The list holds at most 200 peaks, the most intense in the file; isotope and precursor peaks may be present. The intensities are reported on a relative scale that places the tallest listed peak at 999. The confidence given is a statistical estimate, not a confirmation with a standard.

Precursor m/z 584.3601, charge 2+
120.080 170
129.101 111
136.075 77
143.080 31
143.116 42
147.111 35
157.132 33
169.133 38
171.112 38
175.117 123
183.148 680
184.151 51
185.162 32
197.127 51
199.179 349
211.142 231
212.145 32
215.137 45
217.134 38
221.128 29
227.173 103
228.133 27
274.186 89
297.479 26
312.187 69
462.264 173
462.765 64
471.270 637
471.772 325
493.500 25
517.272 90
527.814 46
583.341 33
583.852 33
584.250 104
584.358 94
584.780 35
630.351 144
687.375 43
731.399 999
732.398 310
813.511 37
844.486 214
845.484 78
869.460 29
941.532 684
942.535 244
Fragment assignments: 175.12: y1; 183.15: internal LP-CO; 184.15: internal LP-CO 13C; 197.13: internal IT-H2O; 199.18: a2; 211.14: internal LP; 212.15: internal LP 13C; 215.14: internal IT; 227.17: b2; 228.13: internal LN; 274.19: y2; 312.19: internal PIT; 462.26: y8-H2O^2; 462.77: y8-H2O^2 13C; 471.27: y8^2; 471.77: y8^2 13C; 517.27: y4; 527.81: y9^2; 584.36: precursor^2; 630.35: y5; 731.40: y6; 732.40: y6 13C; 844.49: y7; 845.48: y7 13C; 941.53: y8; 942.54: y8 13C
What it could be:
1. LLPITLNEVR (99%)
Calculated mass: 1166.7023 Da | Precursor error: +2.9 ppm | Intensity explained: 85% | Cleavages seen: 8 of 9 | Precursor neutral mass: 1166.706 Da

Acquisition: The protease used was trypsin. Fragmentation was carried out by HCD, with Orbitrap Exploris 480 as the instrument.